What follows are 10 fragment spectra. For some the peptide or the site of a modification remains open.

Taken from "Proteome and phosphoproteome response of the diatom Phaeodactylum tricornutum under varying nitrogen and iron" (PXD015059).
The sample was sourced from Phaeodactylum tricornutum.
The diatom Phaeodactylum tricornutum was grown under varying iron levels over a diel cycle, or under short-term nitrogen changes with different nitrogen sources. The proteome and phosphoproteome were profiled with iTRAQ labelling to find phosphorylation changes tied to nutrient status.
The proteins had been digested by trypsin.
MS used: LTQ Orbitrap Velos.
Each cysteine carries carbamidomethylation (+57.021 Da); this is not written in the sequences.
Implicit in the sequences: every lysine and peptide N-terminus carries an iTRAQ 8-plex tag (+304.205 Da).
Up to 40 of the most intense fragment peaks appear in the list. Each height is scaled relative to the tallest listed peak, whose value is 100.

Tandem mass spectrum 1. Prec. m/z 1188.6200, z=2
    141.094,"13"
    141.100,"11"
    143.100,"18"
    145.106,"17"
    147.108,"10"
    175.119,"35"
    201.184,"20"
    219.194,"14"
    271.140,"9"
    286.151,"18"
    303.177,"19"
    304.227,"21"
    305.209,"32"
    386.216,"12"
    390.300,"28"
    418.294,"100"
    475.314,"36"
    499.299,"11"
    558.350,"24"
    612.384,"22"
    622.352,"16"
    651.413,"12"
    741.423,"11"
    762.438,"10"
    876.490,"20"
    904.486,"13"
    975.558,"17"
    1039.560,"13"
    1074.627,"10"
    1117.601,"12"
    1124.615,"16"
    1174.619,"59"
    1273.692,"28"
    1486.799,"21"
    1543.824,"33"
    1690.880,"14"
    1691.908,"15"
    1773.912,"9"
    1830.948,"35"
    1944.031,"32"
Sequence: IGM[+15.9949]FGGGVVGGGVYEILM[+15.9949]QR
Conf.: probable, 90%
Alternatives: none close
Share of listed intensity explained: 68% | Precursor neutral mass: 2375.225 Da
Peak identities:
y1 175.119
y2 303.177
b1 418.294
b2 475.314
b3 622.352
b8 1039.560
y2-17 286.151
y3-64 386.216
y4-64 499.299
y5-64 612.384
y6-64 741.423
y7-64 904.486
y10-64 1117.601
y11-64 1174.619
y12-64 1273.692
y15-64 1486.799
y16-64 1543.824
y17-64 1690.880
b3-64 558.350
b5-64 762.438
b7-64 876.490
b8-64 975.558
b9-64 1074.627
a1 390.300
internal GGGV 271.140

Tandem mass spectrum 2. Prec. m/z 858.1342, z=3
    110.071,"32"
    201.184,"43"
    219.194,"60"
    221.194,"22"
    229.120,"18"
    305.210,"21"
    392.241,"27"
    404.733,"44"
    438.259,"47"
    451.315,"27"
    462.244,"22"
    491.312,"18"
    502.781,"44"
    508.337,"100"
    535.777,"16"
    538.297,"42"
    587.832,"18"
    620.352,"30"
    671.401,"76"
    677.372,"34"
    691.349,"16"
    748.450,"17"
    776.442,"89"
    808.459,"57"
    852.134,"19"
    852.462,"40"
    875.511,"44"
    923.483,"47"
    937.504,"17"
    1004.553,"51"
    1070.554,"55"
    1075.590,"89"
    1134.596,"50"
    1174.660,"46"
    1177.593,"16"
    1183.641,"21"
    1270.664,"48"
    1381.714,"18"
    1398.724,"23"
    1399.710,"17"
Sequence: SVEGVVEAVQSLFDHYGK
Conf.: secure, 99%
Alternatives: none close
Share of listed intensity explained: 74% | Precursor neutral mass: 2571.381 Da
Peak identities:
y1 451.315
y2 508.337
y3 671.401
y4 808.459
y4(2+) 404.733
y5 923.483
y5(2+) 462.244
y6 1070.554
y6(2+) 535.777
y7 1183.641
y8 1270.664
y9 1398.724
b1 392.241
b2 491.312
b3 620.352
b4 677.372
b5 776.442
b6 875.511
b7 1004.553
b8 1075.590
b9 1174.660
y9-17 1381.714
y9-17(2+) 691.349
a5 748.450
p-18(3+) 852.134
p-17(3+) 852.462
immonium H 110.071
whole tag 305.210

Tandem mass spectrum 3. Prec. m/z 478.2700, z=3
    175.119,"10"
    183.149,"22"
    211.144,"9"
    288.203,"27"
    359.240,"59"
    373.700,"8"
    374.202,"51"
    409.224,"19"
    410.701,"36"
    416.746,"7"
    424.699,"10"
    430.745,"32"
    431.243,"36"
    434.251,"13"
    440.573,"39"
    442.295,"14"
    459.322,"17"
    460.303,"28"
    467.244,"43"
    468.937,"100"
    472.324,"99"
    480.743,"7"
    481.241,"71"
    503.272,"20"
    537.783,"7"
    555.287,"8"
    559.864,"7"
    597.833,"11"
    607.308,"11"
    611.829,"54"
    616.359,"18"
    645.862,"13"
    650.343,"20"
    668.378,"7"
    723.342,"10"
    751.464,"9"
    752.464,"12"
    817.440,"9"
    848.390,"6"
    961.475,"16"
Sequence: GIM[+15.9949]AMHLAIR
Conf.: uncertain, 45%
Alternatives: GIMAM[+15.9949]HLAIR - uncertain, 45%
Precursor neutral mass: 1431.788 Da
Peak identities (first sequence):
y1 175.119
y2 288.203
y3 359.240
y4 472.324

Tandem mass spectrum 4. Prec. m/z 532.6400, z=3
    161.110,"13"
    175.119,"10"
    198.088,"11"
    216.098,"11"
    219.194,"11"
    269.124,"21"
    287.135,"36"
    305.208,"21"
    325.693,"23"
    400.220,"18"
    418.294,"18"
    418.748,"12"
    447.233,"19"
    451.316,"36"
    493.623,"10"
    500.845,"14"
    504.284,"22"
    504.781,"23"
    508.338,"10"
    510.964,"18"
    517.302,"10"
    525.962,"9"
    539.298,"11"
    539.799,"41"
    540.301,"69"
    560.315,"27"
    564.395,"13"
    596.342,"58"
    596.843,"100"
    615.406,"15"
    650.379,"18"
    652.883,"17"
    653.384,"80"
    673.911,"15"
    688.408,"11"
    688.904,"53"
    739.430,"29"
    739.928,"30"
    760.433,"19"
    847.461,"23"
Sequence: VVM[+15.9949]VSSILTNGR
Conf.: probable, 90%
Alternatives: none close
Share of listed intensity explained: 12% | Precursor neutral mass: 1594.898 Da
Peak identities:
y1 175.119
y4 447.233
y5 560.315
y7 760.433
y8 847.461
b3 650.379

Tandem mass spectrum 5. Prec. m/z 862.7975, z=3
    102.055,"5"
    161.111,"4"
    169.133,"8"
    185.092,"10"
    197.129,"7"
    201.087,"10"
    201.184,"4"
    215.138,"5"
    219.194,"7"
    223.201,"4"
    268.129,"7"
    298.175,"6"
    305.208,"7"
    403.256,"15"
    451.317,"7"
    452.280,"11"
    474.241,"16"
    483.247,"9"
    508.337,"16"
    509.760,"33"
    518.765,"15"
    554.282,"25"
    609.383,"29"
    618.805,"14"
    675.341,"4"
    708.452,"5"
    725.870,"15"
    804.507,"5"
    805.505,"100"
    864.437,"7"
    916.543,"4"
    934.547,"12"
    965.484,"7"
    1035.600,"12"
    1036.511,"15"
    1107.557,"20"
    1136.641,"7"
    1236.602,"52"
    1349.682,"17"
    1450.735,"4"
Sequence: FGPEETAAEITTTEPVTGK
Conf.: secure, 99%
Alternatives: none close
Share of listed intensity explained: 68% | Precursor neutral mass: 2585.371 Da
Peak identities:
y1 451.317
y2 508.337
y3 609.383
y4 708.452
y5 805.505
y5(2+) 403.256
y6 934.547
y7 1035.600
y8 1136.641
b1 452.280
b5 864.437
b6 965.484
b7 1036.511
b8 1107.557
b9 1236.602
b10 1349.682
b11 1450.735
y6-18 916.543
internal PV-28 169.133
internal PV 197.129
internal AE 201.087
internal IT 215.138
internal PVT 298.175
immonium E 102.055

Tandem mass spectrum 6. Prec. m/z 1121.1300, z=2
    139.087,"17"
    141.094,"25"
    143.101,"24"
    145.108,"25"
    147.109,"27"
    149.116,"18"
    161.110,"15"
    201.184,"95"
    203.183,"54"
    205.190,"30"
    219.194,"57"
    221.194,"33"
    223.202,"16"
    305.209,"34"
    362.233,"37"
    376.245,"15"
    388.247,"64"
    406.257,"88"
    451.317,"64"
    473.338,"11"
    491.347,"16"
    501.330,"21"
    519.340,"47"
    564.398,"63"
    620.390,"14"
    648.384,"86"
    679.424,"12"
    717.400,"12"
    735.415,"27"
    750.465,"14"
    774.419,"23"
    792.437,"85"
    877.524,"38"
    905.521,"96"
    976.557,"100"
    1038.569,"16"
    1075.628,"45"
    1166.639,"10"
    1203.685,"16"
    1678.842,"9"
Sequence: TLESGLAVQSSNADLK
Conf.: secure, 99%
Alternatives: none close
Share of listed intensity explained: 62% | Precursor neutral mass: 2240.245 Da
Peak identities:
y1 451.317
y2 564.398
y3 679.424
y4 750.465
y7 1038.569
y8 1166.639
b1 406.257
b2 519.340
b3 648.384
b4 735.415
b5 792.437
b6 905.521
b7 976.557
b8 1075.628
b9 1203.685
b2-18 501.330
b4-18 717.400
b5-18 774.419
a2 491.347
a3 620.390
a6 877.524
whole tag 305.209

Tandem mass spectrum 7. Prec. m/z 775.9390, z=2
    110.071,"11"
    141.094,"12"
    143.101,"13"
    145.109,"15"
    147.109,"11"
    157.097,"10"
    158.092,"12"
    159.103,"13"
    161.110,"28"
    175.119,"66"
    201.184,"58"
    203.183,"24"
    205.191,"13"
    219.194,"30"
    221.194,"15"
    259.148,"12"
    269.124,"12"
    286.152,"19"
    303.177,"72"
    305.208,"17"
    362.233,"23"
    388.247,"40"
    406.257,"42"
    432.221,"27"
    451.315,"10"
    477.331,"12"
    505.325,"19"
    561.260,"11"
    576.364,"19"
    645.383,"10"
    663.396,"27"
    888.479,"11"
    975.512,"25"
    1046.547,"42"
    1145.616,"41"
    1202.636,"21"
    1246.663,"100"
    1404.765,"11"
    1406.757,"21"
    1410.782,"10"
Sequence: TVASLTLEEQR
Conf.: secure, 99%
Alternatives: none close
Share of listed intensity explained: 46% | Precursor neutral mass: 1549.863 Da
Peak identities:
y1 175.119
y2 303.177
y3 432.221
y4 561.260
y7 888.479
y8 975.512
y9 1046.547
y10 1145.616
b1 406.257
b2 505.325
b3 576.364
b4 663.396
y1-17 158.092
y2-17 286.152
b4-18 645.383
a2 477.331

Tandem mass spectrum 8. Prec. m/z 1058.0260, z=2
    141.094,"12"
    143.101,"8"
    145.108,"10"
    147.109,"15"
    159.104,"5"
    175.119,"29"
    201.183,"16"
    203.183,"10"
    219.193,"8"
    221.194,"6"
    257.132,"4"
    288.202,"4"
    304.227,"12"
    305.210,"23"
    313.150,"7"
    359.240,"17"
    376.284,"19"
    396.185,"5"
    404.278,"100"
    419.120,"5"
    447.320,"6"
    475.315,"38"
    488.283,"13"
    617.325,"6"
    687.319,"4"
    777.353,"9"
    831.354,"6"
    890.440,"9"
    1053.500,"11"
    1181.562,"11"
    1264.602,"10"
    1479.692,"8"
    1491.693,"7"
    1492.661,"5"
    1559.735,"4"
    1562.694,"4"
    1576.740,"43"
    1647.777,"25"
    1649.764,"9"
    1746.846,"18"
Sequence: VAPSQM[+15.9949]QYLCEEAIR
Conf.: secure, 99%
Alternatives: none close
Share of listed intensity explained: 70% | Precursor neutral mass: 2114.037 Da
Peak identities:
y1 175.119
y2 288.202
y3 359.240
y4 488.283
y5 617.325
y6 777.353
y7 890.440
y8 1053.500
y9 1181.562
b1 404.278
b2 475.315
y10-64 1264.602
y12-64 1479.692
y13-64 1576.740
y14-64 1647.777
a1 376.284
a2 447.320
internal PSQ 313.150
internal CEE 419.120
whole tag 305.210

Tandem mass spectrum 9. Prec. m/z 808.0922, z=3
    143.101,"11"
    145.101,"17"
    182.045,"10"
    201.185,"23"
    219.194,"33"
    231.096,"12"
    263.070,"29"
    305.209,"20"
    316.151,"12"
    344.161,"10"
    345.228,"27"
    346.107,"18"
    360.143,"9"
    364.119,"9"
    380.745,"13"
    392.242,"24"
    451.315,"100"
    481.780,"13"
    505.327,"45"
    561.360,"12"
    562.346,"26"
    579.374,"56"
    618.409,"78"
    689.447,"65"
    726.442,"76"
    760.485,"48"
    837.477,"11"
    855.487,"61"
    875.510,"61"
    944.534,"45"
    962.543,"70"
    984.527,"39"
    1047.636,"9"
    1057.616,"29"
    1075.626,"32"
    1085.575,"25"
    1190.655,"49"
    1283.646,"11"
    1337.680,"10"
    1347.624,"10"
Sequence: SILAADSIDM[+15.9949]TEEFQK
Conf.: secure, 99%
Alternatives: none close
Share of listed intensity explained: 84% | Precursor neutral mass: 2421.255 Da
Peak identities:
y1 451.315
y2 579.374
y3 726.442
y4 855.487
y5 984.527
y6 1085.575
y8 1347.624
b1 392.242
b2 505.327
b3 618.409
b4 689.447
b5 760.485
b6 875.510
b7 962.543
b8 1075.626
b9 1190.655
b10 1337.680
y2-18 561.360
y2-17 562.346
y4-18 837.477
b7-18 944.534
b8-18 1057.616
a8 1047.636
internal TE 231.096
internal DM[+15.9949] 263.070
internal DSI 316.151
whole tag 305.209

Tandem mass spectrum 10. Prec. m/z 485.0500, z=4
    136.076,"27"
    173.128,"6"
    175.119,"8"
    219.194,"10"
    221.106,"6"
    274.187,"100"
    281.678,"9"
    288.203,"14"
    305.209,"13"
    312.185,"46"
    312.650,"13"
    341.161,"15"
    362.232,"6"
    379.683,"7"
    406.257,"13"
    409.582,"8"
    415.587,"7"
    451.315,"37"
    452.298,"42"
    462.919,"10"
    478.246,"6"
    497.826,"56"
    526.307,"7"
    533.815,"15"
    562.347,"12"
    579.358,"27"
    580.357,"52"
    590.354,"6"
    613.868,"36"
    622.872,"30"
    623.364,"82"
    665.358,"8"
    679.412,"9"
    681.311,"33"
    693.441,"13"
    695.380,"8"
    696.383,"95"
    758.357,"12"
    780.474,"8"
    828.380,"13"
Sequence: TVGKYSIEK
Conf.: secure, 99%
Alternatives: none close
Share of listed intensity explained: 37% | Precursor neutral mass: 1936.171 Da
Peak identities:
y1 451.315
y2 580.357
y3 693.441
y4 780.474
b1 406.257
b3 562.347
b4(2+) 497.826
b5(2+) 579.358
b6(2+) 622.872
b7(2+) 679.412
y2-18(2+) 281.678
b6-18(2+) 613.868
immonium Y 136.076
whole tag 305.209